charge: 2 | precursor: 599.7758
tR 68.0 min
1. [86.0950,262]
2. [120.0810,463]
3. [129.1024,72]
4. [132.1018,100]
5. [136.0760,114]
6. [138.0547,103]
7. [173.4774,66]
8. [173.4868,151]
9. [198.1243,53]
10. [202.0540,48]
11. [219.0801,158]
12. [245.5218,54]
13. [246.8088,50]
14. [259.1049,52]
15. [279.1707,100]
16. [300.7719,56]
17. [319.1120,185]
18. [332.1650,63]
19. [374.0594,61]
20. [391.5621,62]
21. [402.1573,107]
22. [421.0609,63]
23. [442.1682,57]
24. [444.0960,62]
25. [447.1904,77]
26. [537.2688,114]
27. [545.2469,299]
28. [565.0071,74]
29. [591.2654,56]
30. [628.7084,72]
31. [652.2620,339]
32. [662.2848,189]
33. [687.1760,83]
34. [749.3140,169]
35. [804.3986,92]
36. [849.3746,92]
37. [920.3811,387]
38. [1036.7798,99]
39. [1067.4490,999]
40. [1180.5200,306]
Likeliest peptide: AM(+15.99)IDSGASGNFI
Confidence: 0.99
PTMs: oxidation on M2; Formula: C50H79N13O19S; Mass error: +2.9 ppm; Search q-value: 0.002; Taxon: Homo sapiens; Measured neutral mass: 1197.537 Da; Order not fixed by the main ion series: A1-M2, S5-A7, G9-N10
Interpreted peaks:
86.10 → imm L/I
120.08 → imm F
132.10 → y1
219.08 → b2
259.10 → int SGN
279.17 → y2
332.17 → b3
447.19 → b4
537.27 → y5
591.27 → precursor-NH3++
662.28 → b7
749.31 → b8
849.37 → y9-H2O
920.38 → b10
1067.45 → b11

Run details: Sample species: Homo sapiens. The peptides went into the measurement without being digested by a protease. Instrument: Orbitrap Fusion.